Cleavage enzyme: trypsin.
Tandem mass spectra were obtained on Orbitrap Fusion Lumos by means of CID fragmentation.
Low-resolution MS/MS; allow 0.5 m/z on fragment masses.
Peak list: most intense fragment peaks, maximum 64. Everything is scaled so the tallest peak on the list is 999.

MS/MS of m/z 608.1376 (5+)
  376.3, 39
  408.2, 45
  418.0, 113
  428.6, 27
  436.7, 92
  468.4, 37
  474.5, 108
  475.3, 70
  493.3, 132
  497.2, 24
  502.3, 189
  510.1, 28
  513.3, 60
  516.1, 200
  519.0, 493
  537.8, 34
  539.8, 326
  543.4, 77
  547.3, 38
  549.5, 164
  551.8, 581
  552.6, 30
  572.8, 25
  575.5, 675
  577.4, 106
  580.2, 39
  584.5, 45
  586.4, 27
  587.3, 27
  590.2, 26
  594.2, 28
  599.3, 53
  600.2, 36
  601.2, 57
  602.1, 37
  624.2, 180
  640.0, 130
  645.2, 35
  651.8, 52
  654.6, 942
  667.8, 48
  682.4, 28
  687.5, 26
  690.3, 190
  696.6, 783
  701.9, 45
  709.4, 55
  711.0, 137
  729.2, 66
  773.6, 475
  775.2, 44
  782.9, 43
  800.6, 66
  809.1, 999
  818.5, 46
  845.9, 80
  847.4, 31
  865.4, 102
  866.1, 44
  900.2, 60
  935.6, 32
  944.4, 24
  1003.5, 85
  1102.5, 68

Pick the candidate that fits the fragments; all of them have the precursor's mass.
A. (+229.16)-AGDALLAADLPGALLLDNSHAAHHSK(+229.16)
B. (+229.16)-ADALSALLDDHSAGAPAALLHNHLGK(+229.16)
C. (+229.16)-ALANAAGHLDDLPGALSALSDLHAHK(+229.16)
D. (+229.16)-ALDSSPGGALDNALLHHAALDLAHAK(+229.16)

(+229.16)-ALANAAGHLDDLPGALSALSDLHAHK(+229.16), labeled C.

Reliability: 99%
Explained peaks: 376.3 = y1, 418.0 = y5(2+), 513.3 = y2, 519.0 = y7(2+), 549.5 = y14(3+), 575.5 = y8(2+), 584.5 = y3, 599.3 = b4, 640.0 = b11(2+), 654.6 = y10(2+), 696.6 = b12(2+), 711.0 = y11(2+), 773.6 = b14(2+), 775.2 = y13(2+), 809.1 = b15(2+), 865.4 = b16(2+)